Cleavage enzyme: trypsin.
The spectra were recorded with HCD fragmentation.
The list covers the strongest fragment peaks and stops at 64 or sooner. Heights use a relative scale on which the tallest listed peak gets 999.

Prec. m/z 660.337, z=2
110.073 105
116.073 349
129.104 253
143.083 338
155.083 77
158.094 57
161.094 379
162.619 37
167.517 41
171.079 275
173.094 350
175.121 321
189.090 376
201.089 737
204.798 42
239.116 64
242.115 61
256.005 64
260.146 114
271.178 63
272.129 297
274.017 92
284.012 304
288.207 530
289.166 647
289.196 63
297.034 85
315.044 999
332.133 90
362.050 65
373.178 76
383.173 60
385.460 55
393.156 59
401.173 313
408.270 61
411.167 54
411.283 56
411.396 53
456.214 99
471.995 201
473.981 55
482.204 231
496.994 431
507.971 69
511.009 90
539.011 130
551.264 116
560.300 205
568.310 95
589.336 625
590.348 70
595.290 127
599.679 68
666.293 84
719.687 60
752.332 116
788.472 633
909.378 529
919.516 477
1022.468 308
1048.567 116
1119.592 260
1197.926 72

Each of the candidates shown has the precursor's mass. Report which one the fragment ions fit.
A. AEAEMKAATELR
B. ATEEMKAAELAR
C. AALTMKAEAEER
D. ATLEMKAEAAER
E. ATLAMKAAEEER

(A)
Matched b and y ions: 10 for A, 2 for B, 2 for C, 2 for D and 2 for E.

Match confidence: near certain
Interpreted peaks:
- y1-NH3, 158.094
- a2, 173.094
- y1, 175.121
- b2, 201.089
- y2-NH3, 271.178
- b3, 272.129
- y2, 288.207
- int AEM, 332.133
- a4, 373.178
- b4, 401.173
- y10²⁺, 560.300
- y5, 589.336
- y7, 788.472
- y8, 919.516
- y9, 1048.567
- y10, 1119.592